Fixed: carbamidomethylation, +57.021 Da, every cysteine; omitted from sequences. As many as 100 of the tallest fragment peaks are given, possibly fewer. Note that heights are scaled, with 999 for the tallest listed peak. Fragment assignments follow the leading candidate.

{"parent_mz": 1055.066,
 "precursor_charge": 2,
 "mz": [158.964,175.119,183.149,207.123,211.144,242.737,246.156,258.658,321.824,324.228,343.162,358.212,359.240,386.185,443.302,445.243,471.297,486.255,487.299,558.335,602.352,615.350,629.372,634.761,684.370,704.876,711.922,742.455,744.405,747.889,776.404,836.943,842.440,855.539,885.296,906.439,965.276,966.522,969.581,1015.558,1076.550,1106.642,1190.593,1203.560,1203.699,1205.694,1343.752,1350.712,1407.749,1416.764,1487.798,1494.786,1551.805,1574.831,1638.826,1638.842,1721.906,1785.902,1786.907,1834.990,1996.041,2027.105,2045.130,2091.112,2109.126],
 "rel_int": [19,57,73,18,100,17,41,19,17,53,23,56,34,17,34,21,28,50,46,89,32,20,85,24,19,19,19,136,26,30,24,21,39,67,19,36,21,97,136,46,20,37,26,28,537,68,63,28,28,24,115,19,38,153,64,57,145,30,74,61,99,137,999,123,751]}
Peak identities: 175.12 y1; 246.16 y2; 359.24 y3; 487.30 y4; 629.37 y6; 742.46 y7; 855.54 y8; 969.58 y9; 1106.64 y10; 1203.70 y11; 602.35 y11++; 1407.75 y13; 1494.79 y14; 747.89 y14++; 1638.84 y16; 1785.90 y17; 1996.04 y19; 211.14 b2; 324.23 b3; 471.30 b4; 615.35 b6; 906.44 b9; 1551.81 b15; 776.40 b15++; 1343.75 y13-CH4SO; 1574.83 y16-CH4SO; 1721.91 y17-CH4SO; 1834.99 y18-CH4SO; 684.37 b7-H2O; 842.44 b9-CH4SO; 1076.55 b11-CH4SO; 1190.59 b12-CH4SO; 1416.76 b14-CH4SO; 1487.80 b15-CH4SO; 183.15 a2; 443.30 a4; 2109.13 p; 358.21 internal PIF; 445.24 internal PIFS
Peptide: LPIFSGSGM(ox)PHNILAAQIAR, probability 99%
Calculated monoisotopic mass: 2108.1201 Da
Backbone bonds with an ion: 17 of 19
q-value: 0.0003
Protein match: A-type ATP synthase subunit B (atpB, A0A060HSU8)
Residues: 152-171
Taxon: Nitrososphaera viennensis
Measured neutral mass: 2108.117 Da

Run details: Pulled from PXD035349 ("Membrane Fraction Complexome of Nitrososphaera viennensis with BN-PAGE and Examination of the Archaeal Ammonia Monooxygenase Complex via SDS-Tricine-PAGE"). Sample source (organism): Nitrososphaera viennensis EN76. Experimental condition: strain: EN76; material: membrane fraction; medium: freshwater medium with ammonium chloride and pyruvate; setting: continuous bioreactor culture; extract: n-dodecyl-beta-D-maltoside solubilised membrane proteins, gel bands. The enzyme used for digestion was trypsin. Instrument used: Q Exactive HF. Charge deconvolution was applied to those fragments whose charge was readable.